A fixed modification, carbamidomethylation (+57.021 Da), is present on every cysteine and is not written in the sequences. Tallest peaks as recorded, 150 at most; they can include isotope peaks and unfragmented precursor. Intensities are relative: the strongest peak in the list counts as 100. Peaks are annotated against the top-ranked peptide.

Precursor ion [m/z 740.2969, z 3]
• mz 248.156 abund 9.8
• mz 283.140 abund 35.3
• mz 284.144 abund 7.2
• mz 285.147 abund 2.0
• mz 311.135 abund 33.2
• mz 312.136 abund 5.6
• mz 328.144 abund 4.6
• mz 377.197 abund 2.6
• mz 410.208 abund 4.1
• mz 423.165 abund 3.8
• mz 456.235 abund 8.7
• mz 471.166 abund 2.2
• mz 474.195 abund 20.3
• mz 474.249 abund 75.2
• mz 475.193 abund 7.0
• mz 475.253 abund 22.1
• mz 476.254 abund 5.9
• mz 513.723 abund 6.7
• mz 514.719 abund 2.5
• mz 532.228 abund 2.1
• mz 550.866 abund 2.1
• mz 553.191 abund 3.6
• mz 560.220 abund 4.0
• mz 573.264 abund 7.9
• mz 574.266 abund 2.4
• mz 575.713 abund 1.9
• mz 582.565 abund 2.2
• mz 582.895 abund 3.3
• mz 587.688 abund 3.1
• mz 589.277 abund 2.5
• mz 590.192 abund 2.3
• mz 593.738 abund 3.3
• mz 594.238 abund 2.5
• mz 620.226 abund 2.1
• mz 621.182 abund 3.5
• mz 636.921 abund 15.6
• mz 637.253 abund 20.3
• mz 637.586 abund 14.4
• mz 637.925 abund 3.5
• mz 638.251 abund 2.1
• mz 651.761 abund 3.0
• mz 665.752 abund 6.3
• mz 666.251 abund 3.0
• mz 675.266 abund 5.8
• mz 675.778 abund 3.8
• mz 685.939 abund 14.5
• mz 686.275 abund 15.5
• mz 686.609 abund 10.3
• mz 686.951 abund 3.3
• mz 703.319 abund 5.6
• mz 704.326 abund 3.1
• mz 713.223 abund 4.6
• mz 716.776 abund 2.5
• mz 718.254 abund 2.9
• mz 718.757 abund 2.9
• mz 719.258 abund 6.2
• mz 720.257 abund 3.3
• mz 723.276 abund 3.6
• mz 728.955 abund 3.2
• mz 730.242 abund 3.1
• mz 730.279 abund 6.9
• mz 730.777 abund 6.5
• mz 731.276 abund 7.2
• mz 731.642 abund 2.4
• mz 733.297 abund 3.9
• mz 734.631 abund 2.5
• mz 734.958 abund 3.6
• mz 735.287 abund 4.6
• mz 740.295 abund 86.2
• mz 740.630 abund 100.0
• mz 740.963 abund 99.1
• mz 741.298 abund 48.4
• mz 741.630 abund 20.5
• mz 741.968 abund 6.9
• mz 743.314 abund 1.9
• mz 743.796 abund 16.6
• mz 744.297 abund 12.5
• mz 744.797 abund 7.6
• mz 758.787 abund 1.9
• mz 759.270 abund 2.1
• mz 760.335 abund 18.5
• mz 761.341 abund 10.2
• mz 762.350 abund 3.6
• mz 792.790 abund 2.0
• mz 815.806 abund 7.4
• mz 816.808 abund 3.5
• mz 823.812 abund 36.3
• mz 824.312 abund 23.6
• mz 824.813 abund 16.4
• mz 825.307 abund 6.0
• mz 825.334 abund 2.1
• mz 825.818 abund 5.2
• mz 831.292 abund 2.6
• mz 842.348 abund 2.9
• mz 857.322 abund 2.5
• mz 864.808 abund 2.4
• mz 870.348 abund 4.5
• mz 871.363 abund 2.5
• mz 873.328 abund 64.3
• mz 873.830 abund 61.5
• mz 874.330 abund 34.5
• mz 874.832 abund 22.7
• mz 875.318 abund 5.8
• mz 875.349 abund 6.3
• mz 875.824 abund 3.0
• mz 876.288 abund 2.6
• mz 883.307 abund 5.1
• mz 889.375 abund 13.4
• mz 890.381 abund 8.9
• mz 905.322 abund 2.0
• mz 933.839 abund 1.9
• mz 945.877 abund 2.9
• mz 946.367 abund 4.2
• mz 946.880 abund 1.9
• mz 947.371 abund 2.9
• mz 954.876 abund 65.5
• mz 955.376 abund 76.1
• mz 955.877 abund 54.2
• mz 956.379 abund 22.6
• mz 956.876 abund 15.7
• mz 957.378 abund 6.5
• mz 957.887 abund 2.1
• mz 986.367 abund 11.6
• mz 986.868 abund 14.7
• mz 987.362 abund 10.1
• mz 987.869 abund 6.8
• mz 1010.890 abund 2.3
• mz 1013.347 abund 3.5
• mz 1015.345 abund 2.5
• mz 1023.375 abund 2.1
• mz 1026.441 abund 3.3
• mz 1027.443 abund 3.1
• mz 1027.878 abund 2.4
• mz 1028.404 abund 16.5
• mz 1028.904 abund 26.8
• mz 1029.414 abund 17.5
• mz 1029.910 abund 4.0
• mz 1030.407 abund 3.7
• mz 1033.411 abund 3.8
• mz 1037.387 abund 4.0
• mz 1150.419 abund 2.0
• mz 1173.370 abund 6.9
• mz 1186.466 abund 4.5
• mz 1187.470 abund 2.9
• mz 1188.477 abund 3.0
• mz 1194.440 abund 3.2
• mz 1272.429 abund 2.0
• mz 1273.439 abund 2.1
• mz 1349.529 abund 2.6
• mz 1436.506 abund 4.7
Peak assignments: 248.156 y2, 283.140 a2, 284.144 a2 isotope, 285.147 a2 2nd isotope, 311.135 b2, 312.136 b2 isotope, 328.144 int(PET), 377.197 y3, 423.165 int(YVC), 456.235 y4-H2O, 474.195 b3, 474.249 y4, 475.193 b3 isotope, 475.253 y4 isotope, 476.254 y4 2nd isotope, 513.723 y9++, 560.220 int(YVCH), 573.264 b4, 574.266 b4 isotope, 582.565 y14+++, 582.895 y14+++ isotope, 589.277 y5, 590.192 int(YCHE), 593.738 y10++, 594.238 y10++ isotope, 621.182 int(CHYC), 636.921 y15+++, 637.253 y15+++ isotope, 637.586 y15+++ 2nd isotope, 637.925 y15+++ 3rd isotope, 665.752 b9++, 666.251 b9++ isotope, 675.266 y11++, 685.939 y16+++, 686.275 y16+++ isotope, 686.609 y16+++ 2nd isotope, 703.319 y6, 704.326 y6 isotope, 730.279 b10++, 730.777 b10++ isotope, 731.276 b10++ 2nd isotope, 733.297 b5, 734.631 parent-NH3+++, 740.295 parent+++, 740.630 parent+++ isotope, 740.963 parent+++ 2nd isotope, 741.298 parent+++ 3rd isotope, 743.314 y7-NH3, 743.796 y12++, 744.297 y12++ isotope, 744.797 y12++ 2nd isotope, 758.787 b11++, 760.335 y7, 761.341 y7 isotope, 762.350 y7 2nd isotope, 815.806 b12++, 823.812 y13++, 824.312 y13++ isotope, 824.813 y13++ 2nd isotope, 864.808 b13-NH3++, 870.348 b6, 871.363 y8-H2O, 873.328 b13++, 873.830 b13++ isotope, 874.330 b13++ 2nd isotope, 874.832 b13++ 3rd isotope, 889.375 y8, 890.381 y8 isotope, 945.877 y15-H2O++, 946.367 y15-NH3++, 954.876 y15++, 955.376 y15++ isotope, 955.877 y15++ 2nd isotope, 956.379 y15++ 3rd isotope, 986.367 b15++, 986.868 b15++ isotope, 987.362 b15++ 2nd isotope, 987.869 b15++ 3rd isotope, 1026.441 y9, 1027.443 y9 isotope, 1027.878 b16-H2O++, 1028.404 y16++, 1028.904 y16++ isotope, 1029.414 y16++ 2nd isotope, 1029.910 y16++ 3rd isotope, 1033.411 b7, 1186.466 y10, 1187.470 y10 isotope, 1188.477 y10 2nd isotope, 1349.529 y11
Putative peptide: YFYVCHYCHEGNDPETK
Conf.: 0.99
Precursor mass error: -8.8 ppm | Share of listed intensity explained: 87% | Cleavages seen: 15 of 16 | Observed mass: 2217.869 Da | Order taken from the database: T16-K17

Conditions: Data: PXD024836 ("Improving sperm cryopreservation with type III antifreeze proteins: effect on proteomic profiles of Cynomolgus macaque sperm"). The sample: organism: Macaca fascicularis; material: sperm. The protease used was trypsin. Tandem mass spectra were obtained on timsTOF Pro.